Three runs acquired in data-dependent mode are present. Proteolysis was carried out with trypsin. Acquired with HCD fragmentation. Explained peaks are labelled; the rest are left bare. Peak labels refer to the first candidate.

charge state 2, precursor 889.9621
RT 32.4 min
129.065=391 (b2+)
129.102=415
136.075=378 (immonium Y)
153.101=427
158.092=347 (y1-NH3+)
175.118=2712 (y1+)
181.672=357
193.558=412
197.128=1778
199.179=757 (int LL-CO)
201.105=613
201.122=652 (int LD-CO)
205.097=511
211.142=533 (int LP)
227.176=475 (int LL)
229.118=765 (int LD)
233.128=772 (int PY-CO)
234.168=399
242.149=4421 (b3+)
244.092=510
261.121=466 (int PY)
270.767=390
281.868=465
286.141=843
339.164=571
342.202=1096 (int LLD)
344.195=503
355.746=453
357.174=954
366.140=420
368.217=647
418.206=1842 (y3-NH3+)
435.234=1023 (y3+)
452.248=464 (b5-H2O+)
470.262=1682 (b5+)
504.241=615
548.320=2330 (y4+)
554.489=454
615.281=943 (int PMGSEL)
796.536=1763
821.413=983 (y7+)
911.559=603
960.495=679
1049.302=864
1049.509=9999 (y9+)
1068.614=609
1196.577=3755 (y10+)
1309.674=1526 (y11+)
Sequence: GALLDLFPMGSELPYR [0.98]
Modifications: none; Calculated mass: 1777.9073 Da; Precursor mass error: +1.3 ppm; Explained intensity: 70%; Bond coverage: 9 of 15; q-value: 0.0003; Residues whose order the peaks leave open: G1-A2, L4-D5, P8-M9, G10-E12, P14-Y15